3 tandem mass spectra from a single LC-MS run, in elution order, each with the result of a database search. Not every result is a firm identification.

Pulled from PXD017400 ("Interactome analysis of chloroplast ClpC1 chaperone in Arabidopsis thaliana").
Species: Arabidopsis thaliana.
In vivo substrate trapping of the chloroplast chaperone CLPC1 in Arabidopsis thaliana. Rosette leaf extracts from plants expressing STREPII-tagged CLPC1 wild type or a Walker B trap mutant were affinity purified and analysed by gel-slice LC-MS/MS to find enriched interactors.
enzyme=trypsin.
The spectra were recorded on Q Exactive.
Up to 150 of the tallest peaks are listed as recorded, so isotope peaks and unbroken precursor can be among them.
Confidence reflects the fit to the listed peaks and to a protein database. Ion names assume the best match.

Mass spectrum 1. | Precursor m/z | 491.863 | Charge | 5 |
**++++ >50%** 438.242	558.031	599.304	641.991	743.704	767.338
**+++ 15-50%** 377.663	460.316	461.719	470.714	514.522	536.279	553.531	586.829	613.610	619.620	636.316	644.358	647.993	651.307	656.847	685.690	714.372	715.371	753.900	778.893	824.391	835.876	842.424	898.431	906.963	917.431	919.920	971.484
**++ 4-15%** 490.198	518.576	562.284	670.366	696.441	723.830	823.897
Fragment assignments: y4+ = 460.32 | y6+ = 696.44 | y12++ = 656.85 | y12+++ = 438.24 | y13++ = 714.37 | y14++ = 778.89 | y15+++ = 562.28 | y16++ = 906.96 | y17++ = 971.48 | y17+++ = 647.99 | y18+++ = 685.69 | y20+++ = 743.70
Likeliest peptide: IISSIEQKEDSRGNSDHVSIIK
Conf.: 90%
Not ruled out: none
Modified residues: none; Explained intensity: 33%; Bond coverage: 10 of 21; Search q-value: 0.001; Measured neutral mass: 2454.279 Da

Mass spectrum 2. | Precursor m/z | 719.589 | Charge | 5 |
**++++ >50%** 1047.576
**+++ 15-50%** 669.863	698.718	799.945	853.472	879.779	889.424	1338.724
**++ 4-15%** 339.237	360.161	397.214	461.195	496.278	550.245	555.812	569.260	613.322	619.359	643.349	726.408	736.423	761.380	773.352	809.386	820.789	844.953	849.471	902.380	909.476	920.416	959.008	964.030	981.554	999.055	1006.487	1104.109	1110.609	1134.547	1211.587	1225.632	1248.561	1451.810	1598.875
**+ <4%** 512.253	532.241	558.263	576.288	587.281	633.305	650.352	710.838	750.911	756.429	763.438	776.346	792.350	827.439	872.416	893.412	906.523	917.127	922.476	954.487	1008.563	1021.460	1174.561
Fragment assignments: y5+ = 619.36 | y6+ = 756.43 | y7+ = 853.47 | y8+ = 981.55 | y9+ = 1110.61 | y9++ = 555.81 | y10+ = 1225.63 | y10++ = 613.32 | y11+ = 1338.72 | y11++ = 669.86 | y12+ = 1451.81 | y12++ = 726.41 | y13+ = 1598.88 | y13++ = 799.95 | y14++ = 849.47 | y17++ = 999.06 | y18++ = 1047.58 | y18+++ = 698.72 | y19++ = 1104.11 | y19+++ = 736.42 | y22+++ = 820.79 | b9+ = 1006.49 | b10+ = 1134.55 | PADLV internal = 496.28 | PADLVF internal = 643.35
Likeliest peptide: ITFSEKGNEQPGVIPADLVFIIDEKPHPVFTR
Conf.: 90%
Not ruled out: none
Modified residues: none; Explained intensity: 65%; Bond coverage: 15 of 31; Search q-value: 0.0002; Measured neutral mass: 3592.909 Da

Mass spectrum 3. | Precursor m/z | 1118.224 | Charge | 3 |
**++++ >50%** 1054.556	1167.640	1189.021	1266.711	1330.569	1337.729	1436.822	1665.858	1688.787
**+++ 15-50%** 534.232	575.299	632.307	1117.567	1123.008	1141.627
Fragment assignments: y10+ = 1330.57 | b9+ = 1054.56 | b10+ = 1167.64 | b11+ = 1266.71 | b12+ = 1337.73 | b13+ = 1436.82 | b15+ = 1665.86
Likeliest peptide: VVLQRDDVELVAVNDPFITTEYM(ox)TYMFK
Conf.: 55%
Not ruled out: VVLQRDDVELVAVNDPFITTEYMTYM(ox)FK (confidence 35%)
Measured neutral mass: 3351.650 Da